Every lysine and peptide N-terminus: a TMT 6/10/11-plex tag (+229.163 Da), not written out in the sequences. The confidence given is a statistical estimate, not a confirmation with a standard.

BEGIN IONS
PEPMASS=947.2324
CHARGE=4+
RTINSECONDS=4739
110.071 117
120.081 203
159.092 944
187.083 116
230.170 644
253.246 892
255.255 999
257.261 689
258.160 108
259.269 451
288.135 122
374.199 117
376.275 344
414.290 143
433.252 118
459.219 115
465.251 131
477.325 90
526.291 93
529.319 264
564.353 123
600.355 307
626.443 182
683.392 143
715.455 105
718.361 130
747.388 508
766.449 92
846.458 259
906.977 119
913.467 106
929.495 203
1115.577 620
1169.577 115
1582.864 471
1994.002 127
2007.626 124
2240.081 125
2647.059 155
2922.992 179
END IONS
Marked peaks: y1 +K = 376.275; y2 +T = 477.325; y3 +S = 564.353; y5 +TT = 766.449; y10 = 1582.864; b2 +LA = 414.290; b3 +D = 529.319; b4 +A = 600.355; b5 +M[+15.9949] = 747.388; b6 +V = 846.458; b5-CH4SO = 683.392; b7-H2O = 929.495; b8-H2O = 1115.577; int(TW) = 288.135; W immonium = 159.092; whole tag = 230.170
Candidate: LADAM[+15.9949]VTWVEAWDEINNNKSEETTSTK
Match confidence: probable, 90%
Mods: oxidation on M5; Molecular formula: C156[13C]12H264N37[15N]3O56S; Matched intensity: 48%; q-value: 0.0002; Species: Pisum sativum

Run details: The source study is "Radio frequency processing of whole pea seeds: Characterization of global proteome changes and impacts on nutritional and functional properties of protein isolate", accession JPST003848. The sample is from Lathyrus oleraceus subsp. oleraceus. Enzymatic digestion was performed using trypsin. MS used: Q Exactive.